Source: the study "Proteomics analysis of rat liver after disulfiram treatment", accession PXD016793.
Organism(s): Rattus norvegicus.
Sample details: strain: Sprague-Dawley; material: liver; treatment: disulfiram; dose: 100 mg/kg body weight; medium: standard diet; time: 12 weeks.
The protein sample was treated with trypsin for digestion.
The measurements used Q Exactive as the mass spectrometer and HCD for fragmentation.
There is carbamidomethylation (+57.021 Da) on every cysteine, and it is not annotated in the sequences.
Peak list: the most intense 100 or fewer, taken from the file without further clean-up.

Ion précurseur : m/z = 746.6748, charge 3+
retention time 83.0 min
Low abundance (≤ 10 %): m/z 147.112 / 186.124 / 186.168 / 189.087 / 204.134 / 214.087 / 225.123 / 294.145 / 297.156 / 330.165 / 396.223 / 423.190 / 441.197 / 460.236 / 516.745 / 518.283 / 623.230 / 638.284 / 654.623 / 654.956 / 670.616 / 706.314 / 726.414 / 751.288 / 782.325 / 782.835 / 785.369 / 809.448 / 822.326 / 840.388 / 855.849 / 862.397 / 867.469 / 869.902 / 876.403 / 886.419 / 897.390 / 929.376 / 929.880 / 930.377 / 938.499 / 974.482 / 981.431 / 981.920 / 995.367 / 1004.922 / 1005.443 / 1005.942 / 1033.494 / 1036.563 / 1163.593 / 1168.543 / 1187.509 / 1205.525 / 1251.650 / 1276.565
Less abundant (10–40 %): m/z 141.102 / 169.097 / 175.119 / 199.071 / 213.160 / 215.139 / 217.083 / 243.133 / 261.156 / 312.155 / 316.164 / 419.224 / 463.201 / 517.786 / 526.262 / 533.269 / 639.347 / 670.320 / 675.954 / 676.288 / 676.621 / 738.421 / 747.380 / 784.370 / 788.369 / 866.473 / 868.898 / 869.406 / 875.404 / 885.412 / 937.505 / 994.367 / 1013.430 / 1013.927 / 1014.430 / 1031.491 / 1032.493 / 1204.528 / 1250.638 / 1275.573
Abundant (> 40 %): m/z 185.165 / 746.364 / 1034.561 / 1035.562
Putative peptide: VIPAFM(ox)CQAGDFTNHNGTGGK
Conf.: very high
PTMs: oxidation on M6
Theoretical neutral mass: 2236.9994 Da
Share of listed intensity explained: 38%
Cleavages seen: 15 of 20
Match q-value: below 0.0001
Species: Rattus norvegicus
Residues the ladder does not order: V1-I2, P3-A4, C7-Q8, G10-D11, G17-T18
Peak annotations: 185.165 is a2, 676.288 is y19+++ iso1, 675.954 is y19+++, 1032.493 is y10, 1204.528 is y12, 533.269 is y6, 213.160 is b2, 316.164 is int. PAF, 1013.430 is y19++, 784.370 is y8, 1014.430 is y19++ iso2, 1013.927 is y19++ iso1, 670.320 is y7, 885.412 is y9, 261.156 is y3, 463.201 is int. PAFM(ox), 1275.573 is y13, 676.621 is y19+++ iso2, 419.224 is y5, 1033.494 is y10 iso1, 929.376 is y17++, 1205.525 is y12 iso1, 751.288 is int. PAFM(ox)CQ, 981.431 is y19-CH4SO++, 929.880 is y17++ iso1, 147.112 is y1, 516.745 is y10++, 782.325 is y15++, 186.124 is y2-H2O, 886.419 is y9 iso1, 930.377 is y17++ iso2, 785.369 is y8 iso1, 204.134 is y2, 186.168 is a2 iso1, 855.849 is y16++, 1187.509 is y12-NH3, 623.230 is int. PAFM(ox)C, 638.284 is y13++, 897.390 is y17-CH4SO++, 1004.922 is y19-NH3++
Further peaks fit a co-eluting peptide: ELSEPAGAVIYTSR/2 at m/z 746.89, with 175.119 is y1, 243.133 is b2, 330.165 is b3, 526.262 is y4, 639.347 is y5, 809.448 is y7, 866.473 is y8, 937.505 is y9, 1034.561 is y10, 1250.638 is y12